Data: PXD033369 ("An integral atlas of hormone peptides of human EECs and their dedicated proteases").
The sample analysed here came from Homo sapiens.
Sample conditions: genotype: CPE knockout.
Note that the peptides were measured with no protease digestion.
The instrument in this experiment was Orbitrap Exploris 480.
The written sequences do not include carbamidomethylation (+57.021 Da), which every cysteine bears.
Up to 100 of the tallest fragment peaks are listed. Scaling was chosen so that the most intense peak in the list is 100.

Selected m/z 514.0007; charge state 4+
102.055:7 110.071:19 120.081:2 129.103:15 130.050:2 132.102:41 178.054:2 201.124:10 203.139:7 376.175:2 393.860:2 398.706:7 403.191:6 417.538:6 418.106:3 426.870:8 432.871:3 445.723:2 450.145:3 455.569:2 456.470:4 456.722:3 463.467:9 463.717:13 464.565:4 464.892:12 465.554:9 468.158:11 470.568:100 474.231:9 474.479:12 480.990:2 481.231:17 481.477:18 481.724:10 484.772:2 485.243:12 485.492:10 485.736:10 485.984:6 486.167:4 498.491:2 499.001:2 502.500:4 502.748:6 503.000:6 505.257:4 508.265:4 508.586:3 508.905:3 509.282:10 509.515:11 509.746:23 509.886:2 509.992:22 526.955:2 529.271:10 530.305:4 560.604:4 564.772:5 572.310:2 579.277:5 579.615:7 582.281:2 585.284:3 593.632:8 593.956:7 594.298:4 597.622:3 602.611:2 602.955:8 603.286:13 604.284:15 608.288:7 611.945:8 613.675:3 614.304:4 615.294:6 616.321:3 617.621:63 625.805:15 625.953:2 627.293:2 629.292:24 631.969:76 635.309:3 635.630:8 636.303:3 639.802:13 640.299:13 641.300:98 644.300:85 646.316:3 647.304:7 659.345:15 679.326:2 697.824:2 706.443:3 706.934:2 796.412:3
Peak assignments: y1 +I 132.10, y2 +A 203.14, y5 +RGN 530.31, y6 +E 659.35, y7 +H 796.41, y7^2+ 398.71, y13^3+ 470.57, y14^3+ +D 508.91, y18^4+ 485.24, b5 529.27, b6 +D 644.30, b11^2+ 564.77, b12^2+ +E 629.29, b13^2+ +H 697.82, b13^3+ 465.55, b15^3+ +ER 560.60, b16^3+ +G 579.62, b17^3+ +N 617.62, b18^3+ +A 641.30, a2 201.12, precursor-NH3^4+ 509.75, Imm-E 102.06, Imm-H 110.07, y18^4+ isotope 485.49, precursor-NH3^4+ isotope 509.99
ID: DLGRSDAREGAEHERGNAI
Confidence: 99%
Chemical formula: C81H133N31O32; Calculated mass: 2051.9733 Da; Mass error: +0.2 ppm; Matched intensity: 53%; Source protein: Peptidyl-glycine alpha-amidating monooxygenase (PAM, P19021); Neutral mass: 2051.974 Da; Order taken from the database: L2-S5, A7-A11